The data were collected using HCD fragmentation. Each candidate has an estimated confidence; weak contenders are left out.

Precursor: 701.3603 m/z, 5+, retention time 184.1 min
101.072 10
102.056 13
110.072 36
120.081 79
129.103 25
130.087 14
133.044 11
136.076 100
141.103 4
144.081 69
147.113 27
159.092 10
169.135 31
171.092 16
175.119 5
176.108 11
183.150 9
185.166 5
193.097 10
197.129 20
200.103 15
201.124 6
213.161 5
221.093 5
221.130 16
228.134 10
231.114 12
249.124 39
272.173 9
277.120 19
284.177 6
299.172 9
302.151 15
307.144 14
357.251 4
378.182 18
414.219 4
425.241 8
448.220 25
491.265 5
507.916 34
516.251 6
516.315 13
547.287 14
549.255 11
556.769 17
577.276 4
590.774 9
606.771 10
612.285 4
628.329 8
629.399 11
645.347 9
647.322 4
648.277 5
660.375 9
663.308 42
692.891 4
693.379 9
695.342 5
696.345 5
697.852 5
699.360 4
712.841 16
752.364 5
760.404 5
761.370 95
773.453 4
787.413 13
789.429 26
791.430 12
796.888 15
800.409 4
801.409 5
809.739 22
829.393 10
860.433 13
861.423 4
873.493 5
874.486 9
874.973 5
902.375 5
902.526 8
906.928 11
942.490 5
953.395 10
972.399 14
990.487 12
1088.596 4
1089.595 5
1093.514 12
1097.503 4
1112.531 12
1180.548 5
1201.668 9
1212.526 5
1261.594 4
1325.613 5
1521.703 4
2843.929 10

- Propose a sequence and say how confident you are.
  FTAQVIILNHPGQISAGYAPVLDC[Carbamidomethyl]HTAHIAC[Carbamidomethyl]K
Confidence: firm
Other possibilities: none in contention

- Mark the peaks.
  imm. Q = 101.072, imm. H = 110.072, imm. F = 120.081, y1-H2O = 129.103, y1-NH3 = 130.087, imm. C(cam) = 133.044, imm. Y = 136.076, y1 = 147.113, int. PV-CO = 169.135, int. VI-CO = 185.166, int. GY-CO = 193.097, int. PV = 197.129, int. AQ = 200.103, int. IS = 201.124, int. VI = 213.161, int. GY = 221.093, a2 = 221.130, int. QV = 228.134, b2-H2O = 231.114, b2 = 249.124, int. AQV = 299.172, b3-H2O = 302.151, y2 = 307.144, y3 = 378.182, int. PVLD = 425.241, b4 = 448.220, y4 = 491.265, y13^3 = 507.916, b5 = 547.287, y9^2 = 549.255, y10^2 = 606.771, y5 = 628.329, b6 = 660.375, y11^2 = 663.308, y19^3 = 695.342, y6 = 699.360, y12^2 = 712.841, y13-H2O^2 = 752.364, y13^2 = 761.370, b7 = 773.453, y14^2 = 796.888, y7 = 800.409, b17^2 = 874.486, y16^2 = 906.928, b21^2 = 1089.595, y9 = 1097.503, y10 = 1212.526, y11 = 1325.613

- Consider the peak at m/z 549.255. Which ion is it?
  That's y9^2 at m/z 549.255, in other words the last 9 residues (CHTAHIACK), charge 2+.

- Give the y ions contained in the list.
  y1, y2, y3, y4, y5, y6, y7, y9, y10, y11, y12, y13, y14, y16 and y19.

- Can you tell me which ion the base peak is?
  The peak at m/z 136.076 is imm. Y: the immonium ion of tyrosine.